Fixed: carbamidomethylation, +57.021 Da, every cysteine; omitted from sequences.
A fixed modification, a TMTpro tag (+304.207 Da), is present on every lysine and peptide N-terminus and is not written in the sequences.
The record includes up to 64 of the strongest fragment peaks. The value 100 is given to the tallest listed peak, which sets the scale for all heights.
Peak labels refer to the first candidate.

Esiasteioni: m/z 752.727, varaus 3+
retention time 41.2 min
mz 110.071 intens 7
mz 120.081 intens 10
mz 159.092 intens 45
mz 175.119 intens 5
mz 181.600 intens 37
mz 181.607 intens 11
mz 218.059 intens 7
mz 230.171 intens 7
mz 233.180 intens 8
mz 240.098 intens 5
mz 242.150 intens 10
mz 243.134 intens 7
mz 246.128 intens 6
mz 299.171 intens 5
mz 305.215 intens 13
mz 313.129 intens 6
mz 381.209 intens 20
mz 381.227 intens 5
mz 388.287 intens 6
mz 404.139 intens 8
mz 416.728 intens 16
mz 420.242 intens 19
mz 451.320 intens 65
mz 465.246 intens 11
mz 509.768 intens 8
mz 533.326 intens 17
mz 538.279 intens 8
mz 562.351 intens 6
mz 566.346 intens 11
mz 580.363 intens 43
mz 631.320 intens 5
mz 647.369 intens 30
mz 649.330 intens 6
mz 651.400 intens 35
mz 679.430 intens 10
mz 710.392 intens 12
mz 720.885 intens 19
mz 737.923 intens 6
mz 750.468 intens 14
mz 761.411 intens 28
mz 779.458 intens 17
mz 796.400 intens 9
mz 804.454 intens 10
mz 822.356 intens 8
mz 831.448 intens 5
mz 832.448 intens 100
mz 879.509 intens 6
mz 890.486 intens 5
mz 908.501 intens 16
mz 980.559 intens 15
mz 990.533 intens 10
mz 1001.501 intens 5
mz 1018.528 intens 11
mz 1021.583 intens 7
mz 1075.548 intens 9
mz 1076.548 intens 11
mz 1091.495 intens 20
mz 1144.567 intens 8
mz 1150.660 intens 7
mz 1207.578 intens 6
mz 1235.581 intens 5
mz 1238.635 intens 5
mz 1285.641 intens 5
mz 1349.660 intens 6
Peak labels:
| m/z | ion |
|---|---|
| 451.32 | y1 |
| 580.36 | y2 |
| 651.40 | y3 |
| 779.46 | y4 |
| 908.50 | y5 |
| 1021.58 | y6 |
| 1238.64 | y8 |
| 420.24 | b1 |
| 533.33 | b2 |
| 647.37 | b3 |
| 761.41 | b4 |
| 832.45 | b5 |
| 1018.53 | b6 |
| 1075.55 | b7 |
| 1235.58 | b8 |
| 562.35 | y2-H2O |
| 381.23 | y4-H2O++ |
| 890.49 | y5-H2O |
| 796.40 | y11-H2O++ |
| 1001.50 | b6-NH3 |
| 804.45 | a5 |
| 990.53 | a6 |
| 1207.58 | a8 |
| 218.06 | int. GC |
| 243.13 | int. LE |
| 404.14 | int. WGC |
| 159.09 | immonium W |
| 305.22 | intact tag |
| 1076.55 | b7 isotope |
Candidates, best first:
1) DINNAWGCLEQAEK (almost certain)
PTMs: only the fixed ones; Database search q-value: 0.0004; Measured neutral mass: 2255.159 Da

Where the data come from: Sample species: Mus musculus. Sample details: multiplex: pooled TMTpro-16plex channels of mixed experimental conditions. The digesting enzyme was trypsin. The peptide ions were fragmented by HCD; the mass spectrometer was Orbitrap Eclipse.